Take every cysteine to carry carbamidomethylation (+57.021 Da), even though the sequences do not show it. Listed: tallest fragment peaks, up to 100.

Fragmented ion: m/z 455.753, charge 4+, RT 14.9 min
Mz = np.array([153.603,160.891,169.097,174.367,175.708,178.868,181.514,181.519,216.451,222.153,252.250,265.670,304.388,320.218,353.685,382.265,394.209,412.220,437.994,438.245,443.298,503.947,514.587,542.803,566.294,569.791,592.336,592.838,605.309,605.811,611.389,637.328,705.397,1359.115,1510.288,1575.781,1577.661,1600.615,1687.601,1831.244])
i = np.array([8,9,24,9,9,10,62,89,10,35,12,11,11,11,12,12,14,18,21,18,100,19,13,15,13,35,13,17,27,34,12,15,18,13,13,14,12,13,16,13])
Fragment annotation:
* 443.30 = y(4)
* 222.15 = y(4)++
* 611.39 = y(6)
* 542.80 = y(10)++
* 592.34 = y(11)++
* 503.95 = y(14)+++
* 437.99 = y(17)++++
* 169.10 = b(2)
* 412.22 = b(5)
* 637.33 = b(7)
* 605.31 = b(12)++
* 394.21 = b(5)-H2O
* 566.29 = internal PAATPQ
* 438.25 = y(17)++++ isotope
* 592.84 = y(11)++ isotope
* 605.81 = b(12)++ isotope
Likeliest peptide: APAATPQVTKDEPAPAKK
Probability: 90%
Close rivals: none found
Formula: C80H134N22O26
Bonds covered: 8 of 17
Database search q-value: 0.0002

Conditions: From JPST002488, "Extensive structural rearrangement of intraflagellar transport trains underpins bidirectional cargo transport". Sample: Chlamydomonas reinhardtii. The sample: strain: CC-4422 (dhc1b-3, mt+); genotype: dhc1b-3 temperature-sensitive dynein-2 heavy chain mutant; material: cilia; treatment: 34 °C for 10 hours, in situ DSSO cross-linking; medium: Tris-acetate-phosphate (TAP); extract: DSSO cross-linked peptides, size exclusion chromatography fraction; fraction: SEC C4. The digestion used trypsin. The experiment used Orbitrap Eclipse as its mass spectrometer.